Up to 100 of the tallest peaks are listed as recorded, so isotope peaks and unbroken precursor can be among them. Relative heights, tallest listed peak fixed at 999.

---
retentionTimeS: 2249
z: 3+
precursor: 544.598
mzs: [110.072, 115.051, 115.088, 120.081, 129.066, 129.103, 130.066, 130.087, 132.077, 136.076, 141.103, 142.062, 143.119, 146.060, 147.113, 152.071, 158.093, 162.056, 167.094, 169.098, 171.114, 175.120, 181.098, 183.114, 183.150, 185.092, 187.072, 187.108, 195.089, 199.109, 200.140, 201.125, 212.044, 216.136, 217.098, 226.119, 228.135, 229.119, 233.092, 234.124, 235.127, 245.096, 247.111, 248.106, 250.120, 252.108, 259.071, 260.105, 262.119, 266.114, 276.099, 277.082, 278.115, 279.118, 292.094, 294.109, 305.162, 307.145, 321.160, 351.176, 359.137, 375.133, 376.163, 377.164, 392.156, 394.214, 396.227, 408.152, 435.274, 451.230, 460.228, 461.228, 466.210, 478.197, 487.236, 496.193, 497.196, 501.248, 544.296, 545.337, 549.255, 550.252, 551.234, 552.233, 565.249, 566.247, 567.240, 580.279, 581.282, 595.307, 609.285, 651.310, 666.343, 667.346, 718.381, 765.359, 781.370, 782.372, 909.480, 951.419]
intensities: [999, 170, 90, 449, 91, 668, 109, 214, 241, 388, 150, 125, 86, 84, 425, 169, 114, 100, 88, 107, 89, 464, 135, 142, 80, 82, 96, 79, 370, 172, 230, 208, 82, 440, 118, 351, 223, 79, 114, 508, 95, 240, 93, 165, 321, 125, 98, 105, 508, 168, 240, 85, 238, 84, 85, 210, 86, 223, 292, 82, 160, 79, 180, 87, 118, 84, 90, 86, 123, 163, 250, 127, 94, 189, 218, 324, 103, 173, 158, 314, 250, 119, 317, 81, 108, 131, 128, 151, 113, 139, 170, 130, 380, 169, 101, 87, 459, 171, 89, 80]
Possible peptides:
  HGWDINKDAC(cam)LFR, 0.99
PTMs: carbamidomethylation on C10 | Calculated mass: 1630.7674 Da | Explained intensity: 25% | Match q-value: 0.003 | From protein: Interferon regulatory factor 1 (IRF1, P10914) | Position in protein: 44-56 | Measured neutral mass: 1630.772 Da
Assignments: immonium H at 110.072 | immonium F at 120.081 | y(1)-NH3 at 158.093 | a(2) at 167.094 | y(1) at 175.120 | b(2) at 195.089 | y(2)-NH3 at 305.162 | internal GWD at 359.137 | y(3) at 435.274 | b(4) at 496.193 | b(4)+i at 497.196 | y(4) at 595.307 | b(5) at 609.285 | y(5) at 666.343 | y(5)+i at 667.346 | y(6) at 781.370 | y(6)+i at 782.372

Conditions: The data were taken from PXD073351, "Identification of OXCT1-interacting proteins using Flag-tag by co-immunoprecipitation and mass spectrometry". organism=Homo sapiens. Experimental condition: strain: Huh7; material: cells; extract: Flag immunoprecipitate, in-gel trypsin digest. The digest was prepared with trypsin. MS2 spectra: HCD, acquired on Q Exactive HF-X.